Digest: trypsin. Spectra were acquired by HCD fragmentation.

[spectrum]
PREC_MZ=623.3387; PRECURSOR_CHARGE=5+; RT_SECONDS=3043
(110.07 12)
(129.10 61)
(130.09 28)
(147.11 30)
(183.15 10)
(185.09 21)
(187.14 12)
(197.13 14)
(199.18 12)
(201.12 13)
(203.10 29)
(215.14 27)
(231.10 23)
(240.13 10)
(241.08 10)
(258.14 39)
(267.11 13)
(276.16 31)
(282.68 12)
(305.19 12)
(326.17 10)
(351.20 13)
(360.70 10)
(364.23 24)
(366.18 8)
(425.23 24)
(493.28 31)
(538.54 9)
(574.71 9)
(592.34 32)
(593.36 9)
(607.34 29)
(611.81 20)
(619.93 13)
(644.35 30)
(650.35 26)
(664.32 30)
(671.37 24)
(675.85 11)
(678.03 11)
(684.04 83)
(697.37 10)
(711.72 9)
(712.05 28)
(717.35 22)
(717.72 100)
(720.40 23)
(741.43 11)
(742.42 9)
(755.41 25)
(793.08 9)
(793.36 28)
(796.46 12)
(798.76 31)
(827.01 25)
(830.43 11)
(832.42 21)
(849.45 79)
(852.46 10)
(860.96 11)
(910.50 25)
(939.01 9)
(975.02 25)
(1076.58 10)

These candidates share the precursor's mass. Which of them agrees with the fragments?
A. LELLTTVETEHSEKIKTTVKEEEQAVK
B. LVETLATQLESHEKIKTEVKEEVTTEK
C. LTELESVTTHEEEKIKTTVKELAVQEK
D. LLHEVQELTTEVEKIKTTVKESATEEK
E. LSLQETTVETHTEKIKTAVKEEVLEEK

Which one? D, LLHEVQELTTEVEKIKTTVKESATEEK. The counts of b and y ions that match are 1 for A, 2 for B, 3 for C, 23 for D and 4 for E.

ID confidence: 99%
Annotated peaks:
147.11	y1 +K
276.16	y2 +E
203.10	y3++ +E
664.32	y6 +SAT
793.36	y7 +E
611.81	y11++
675.85	y12++ +K
796.46	y14++ +KI
860.96	y15++ +E
910.50	y16++ +V
607.34	y16+++
975.02	y17++ +E
650.35	y17+++
684.04	y18+++ +T
717.72	y19+++ +T
755.41	y20+++ +L
364.23	b3 +LLH
493.28	b4 +E
592.34	b5 +V
720.40	b6 +Q
360.70	b6++
849.45	b7 +E
425.23	b7++
129.10	y1-H2O
130.09	y1-NH3
258.14	y2-H2O
852.46	y15-NH3++
832.42	b7-NH3
199.18	a2
619.93	precursor-NH3^5
187.14	int(LT-CO)
197.13	int(LT-H2O)
201.12	int(TV)
215.14	int(LT)
231.10	int(TE)
267.11	int(HE)
366.18	int(HEV)
110.07	imm. H